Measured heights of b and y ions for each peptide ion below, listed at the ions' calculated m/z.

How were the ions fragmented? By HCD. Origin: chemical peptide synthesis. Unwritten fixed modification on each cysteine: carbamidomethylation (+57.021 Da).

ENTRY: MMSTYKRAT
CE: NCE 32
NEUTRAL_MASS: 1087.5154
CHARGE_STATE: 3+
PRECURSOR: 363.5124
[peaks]
| 120.066 | 21.0 | "y1";
| 319.685 | 32.0 | "y5(2+)";
| 347.204 | 33.0 | "y3";
| 370.208 | 26.0 | "y6(2+)";
| 413.725 | 48.0 | "y7(2+)";
| 475.299 | 88.0 | "y4";
| 479.245 | 19.0 | "y8(2+)";
| 638.362 | 100.0 | "y5";
| 739.410 | 54.0 | "y6";
| 826.442 | 83.0 | "y7"

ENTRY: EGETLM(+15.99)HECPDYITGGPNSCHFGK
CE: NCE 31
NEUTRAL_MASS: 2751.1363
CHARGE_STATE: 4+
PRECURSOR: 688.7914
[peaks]
| 147.113 | 13.0 | "y1";
| 187.071 | 16.0 | "b2";
| 204.134 | 35.0 | "y2";
| 316.114 | 5.0 | "b3";
| 351.203 | 34.0 | "y3";
| 417.162 | 2.0 | "b4";
| 473.714 | 52.0 | "y8(2+)";
| 488.262 | 22.0 | "y4";
| 502.224 | 46.0 | "y9(2+)";
| 530.735 | 48.0 | "y10(2+)";
| 550.584 | 13.0 | "y15(3+)";
| 581.259 | 100.0 | "y11(2+)";
| 603.928 | 2.0 | "y16(3+)";
| 637.801 | 21.0 | "y12(2+)";
| 648.292 | 15.0 | "y5";
| 658.250 | 6.0 | "b11(2+)";
| 719.333 | 11.0 | "y13(2+)";
| 735.324 | 23.0 | "y6";
| 739.782 | 3.0 | "b12(2+)";
| 776.846 | 4.0 | "y14(2+)";
| 801.321 | 2.0 | "b21(3+)";
| 825.372 | 19.0 | "y15(2+)";
| 849.367 | 15.0 | "y7";
| 943.383 | 2.0 | "b8";
| 946.420 | 28.0 | "y8";
| 1003.441 | 22.0 | "y9";
| 1060.463 | 46.0 | "y10";
| 1103.413 | 5.0 | "b9";
| 1161.511 | 50.0 | "y11";
| 1274.595 | 6.0 | "y12";
| 1315.493 | 3.0 | "b11"

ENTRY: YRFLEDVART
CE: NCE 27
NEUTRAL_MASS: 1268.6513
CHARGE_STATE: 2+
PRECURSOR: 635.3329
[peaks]
| 120.066 | 2.0 | "y1";
| 320.172 | 14.0 | "b2";
| 347.204 | 3.0 | "y3";
| 412.701 | 2.0 | "b6(2+)";
| 446.272 | 99.0 | "y4";
| 462.235 | 3.0 | "b7(2+)";
| 467.240 | 2.0 | "b3";
| 553.801 | 3.0 | "y9(2+)";
| 561.299 | 20.0 | "y5";
| 575.804 | 43.0 | "b9(2+)";
| 580.324 | 2.0 | "b4";
| 690.342 | 10.0 | "y6";
| 709.367 | 16.0 | "b5";
| 803.426 | 10.0 | "y7";
| 824.394 | 100.0 | "b6";
| 923.462 | 13.0 | "b7";
| 950.494 | 36.0 | "y8";
| 994.499 | 11.0 | "b8"

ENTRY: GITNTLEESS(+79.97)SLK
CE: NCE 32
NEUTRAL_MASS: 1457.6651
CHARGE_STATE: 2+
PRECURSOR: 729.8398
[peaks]
| 147.113 | 46.0 | "y1";
| 171.113 | 86.0 | "b2";
| 260.197 | 36.0 | "y2";
| 272.160 | 44.0 | "b3";
| 386.203 | 8.0 | "b4";
| 487.251 | 24.0 | "b5";
| 514.227 | 7.0 | "y4";
| 601.259 | 43.0 | "y5";
| 859.344 | 70.0 | "y7";
| 972.429 | 100.0 | "y8";
| 1073.476 | 74.0 | "y9";
| 1187.519 | 32.0 | "y10";
| 1288.567 | 25.0 | "y11"

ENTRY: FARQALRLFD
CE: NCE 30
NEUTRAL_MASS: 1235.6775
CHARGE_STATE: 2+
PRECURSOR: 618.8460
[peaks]
| 219.113 | 6.0 | "b2";
| 281.113 | 20.0 | "y2";
| 375.214 | 18.0 | "b3";
| 422.251 | 36.0 | "b7(2+)";
| 478.793 | 14.0 | "b8(2+)";
| 509.793 | 8.0 | "y8(2+)";
| 545.312 | 4.0 | "y9(2+)";
| 550.298 | 6.0 | "y4";
| 552.327 | 100.0 | "b9(2+)";
| 663.382 | 9.0 | "y5";
| 687.394 | 7.0 | "b6";
| 734.420 | 11.0 | "y6";
| 862.478 | 21.0 | "y7"

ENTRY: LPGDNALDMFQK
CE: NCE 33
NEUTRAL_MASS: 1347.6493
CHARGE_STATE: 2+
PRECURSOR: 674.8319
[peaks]
| 147.113 | 16.0 | "y1";
| 211.144 | 7.0 | "b2";
| 268.166 | 2.0 | "b3";
| 275.171 | 10.0 | "y2";
| 383.193 | 4.0 | "b4";
| 391.199 | 3.0 | "y6(2+)";
| 422.240 | 12.0 | "y3";
| 497.235 | 1.0 | "b5";
| 553.280 | 19.0 | "y4";
| 568.273 | 8.0 | "b6";
| 618.290 | 100.0 | "y11(2+)";
| 668.307 | 15.0 | "y5";
| 681.357 | 1.0 | "b7";
| 781.391 | 15.0 | "y6";
| 796.384 | 7.0 | "b8";
| 852.428 | 8.0 | "y7";
| 927.424 | 4.0 | "b9";
| 966.471 | 8.0 | "y8";
| 1074.492 | 1.0 | "b10";
| 1081.498 | 5.0 | "y9";
| 1138.520 | 26.0 | "y10";
| 1235.573 | 8.0 | "y11"

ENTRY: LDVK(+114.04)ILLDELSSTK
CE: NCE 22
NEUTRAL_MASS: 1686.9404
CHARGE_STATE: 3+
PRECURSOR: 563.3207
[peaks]
| 229.118 | 38.0 | "b2";
| 342.208 | 9.0 | "b5(2+)";
| 390.193 | 7.0 | "y7(2+)";
| 398.750 | 18.0 | "b6(2+)";
| 422.225 | 27.0 | "y4";
| 446.735 | 21.0 | "y8(2+)";
| 455.292 | 22.0 | "b7(2+)";
| 503.277 | 11.0 | "y9(2+)";
| 512.805 | 11.0 | "b8(2+)";
| 535.309 | 47.0 | "y5";
| 570.325 | 12.0 | "b4";
| 577.327 | 14.0 | "b9(2+)";
| 664.351 | 28.0 | "y6";
| 680.888 | 16.0 | "y11(2+)";
| 683.409 | 31.0 | "b5";
| 730.422 | 55.0 | "y12(2+)";
| 779.378 | 100.0 | "y7";
| 787.935 | 26.0 | "y13(2+)";
| 796.493 | 51.0 | "b6";
| 892.462 | 47.0 | "y8";
| 1005.546 | 10.0 | "y9";
| 1153.646 | 10.0 | "b9"

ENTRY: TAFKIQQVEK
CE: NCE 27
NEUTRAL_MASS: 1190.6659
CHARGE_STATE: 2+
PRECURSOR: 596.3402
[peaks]
| 147.113 | 21.0 | "y1";
| 173.092 | 29.0 | "b2";
| 320.160 | 11.0 | "b3";
| 375.224 | 9.0 | "y3";
| 409.232 | 5.0 | "b7(2+)";
| 436.764 | 16.0 | "y7(2+)";
| 448.255 | 7.0 | "b4";
| 458.766 | 3.0 | "b8(2+)";
| 503.282 | 9.0 | "y4";
| 510.298 | 100.0 | "y8(2+)";
| 545.816 | 19.0 | "y9(2+)";
| 561.340 | 14.0 | "b5";
| 631.341 | 27.0 | "y5";
| 689.398 | 6.0 | "b6";
| 744.425 | 60.0 | "y6";
| 817.457 | 8.0 | "b7";
| 872.520 | 29.0 | "y7";
| 916.525 | 10.0 | "b8";
| 1019.588 | 24.0 | "y8";
| 1045.568 | 10.0 | "b9"

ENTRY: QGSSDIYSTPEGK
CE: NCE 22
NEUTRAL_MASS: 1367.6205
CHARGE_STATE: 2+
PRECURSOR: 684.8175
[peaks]
| 147.113 | 5.0 | "y1";
| 186.087 | 11.0 | "b2";
| 204.134 | 14.0 | "y2";
| 273.119 | 5.0 | "b3";
| 333.177 | 3.0 | "y3";
| 360.151 | 4.0 | "b4";
| 430.230 | 79.0 | "y4";
| 475.178 | 6.0 | "b5";
| 531.277 | 24.0 | "y5";
| 588.262 | 12.0 | "b6";
| 592.278 | 4.0 | "y11(2+)";
| 618.309 | 61.0 | "y6";
| 751.326 | 5.0 | "b7";
| 781.373 | 100.0 | "y7";
| 838.358 | 3.0 | "b8";
| 894.457 | 28.0 | "y8";
| 939.405 | 8.0 | "b9";
| 1009.484 | 14.0 | "y9";
| 1096.516 | 13.0 | "y10";
| 1183.548 | 10.0 | "y11";
| 1240.569 | 5.0 | "y12"

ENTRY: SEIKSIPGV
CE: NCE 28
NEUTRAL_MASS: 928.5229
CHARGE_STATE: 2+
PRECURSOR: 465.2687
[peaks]
| 118.086 | 13.0 | "y1";
| 175.108 | 3.0 | "y2";
| 217.082 | 31.0 | "b2";
| 272.160 | 100.0 | "y3";
| 330.166 | 6.0 | "b3";
| 378.219 | 1.0 | "b7(2+)";
| 385.245 | 2.0 | "y4";
| 458.261 | 5.0 | "b4";
| 545.293 | 12.0 | "b5";
| 600.372 | 14.0 | "y6";
| 658.377 | 29.0 | "b6";
| 713.456 | 27.0 | "y7";
| 812.451 | 10.0 | "b8"